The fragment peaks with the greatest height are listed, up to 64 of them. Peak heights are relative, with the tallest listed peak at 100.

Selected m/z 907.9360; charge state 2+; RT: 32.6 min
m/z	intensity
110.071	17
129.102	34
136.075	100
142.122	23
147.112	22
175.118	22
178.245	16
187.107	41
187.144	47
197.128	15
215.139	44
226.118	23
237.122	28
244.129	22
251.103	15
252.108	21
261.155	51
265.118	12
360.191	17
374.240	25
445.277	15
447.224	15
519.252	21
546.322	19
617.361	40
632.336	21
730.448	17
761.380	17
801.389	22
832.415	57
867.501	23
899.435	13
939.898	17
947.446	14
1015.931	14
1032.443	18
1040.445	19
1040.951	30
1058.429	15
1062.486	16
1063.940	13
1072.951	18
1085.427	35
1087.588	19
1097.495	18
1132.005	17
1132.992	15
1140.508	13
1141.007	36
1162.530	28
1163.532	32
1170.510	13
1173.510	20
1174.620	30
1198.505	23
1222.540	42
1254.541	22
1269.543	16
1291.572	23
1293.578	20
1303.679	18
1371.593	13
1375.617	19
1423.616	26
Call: DVN(-17.03)GGSGASGYHIATALNK (65%)
Fragment ions: 147.112 y1 | 261.155 y2 | 374.240 y3 | 445.277 y4 | 546.322 y5 | 617.361 y6 | 730.448 y7 | 867.501 y8 | 1087.588 y10 | 1174.620 y11 | 1085.427 b12 | 1198.505 b13 | 1269.543 b14 | 129.102 y1-H2O | 244.129 y2-NH3 | 1423.616 b16-H2O | 187.107 a2 | 1170.510 a13 | 110.071 immonium H | 136.075 immonium Y

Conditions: In terms of species, the sample is from Prevotella intermedia ATCC 25611 = DSM 20706. The sample: strain: ATCC 25611. The peptides come from proteins digested with trypsin. Instrument: Orbitrap Fusion Lumos.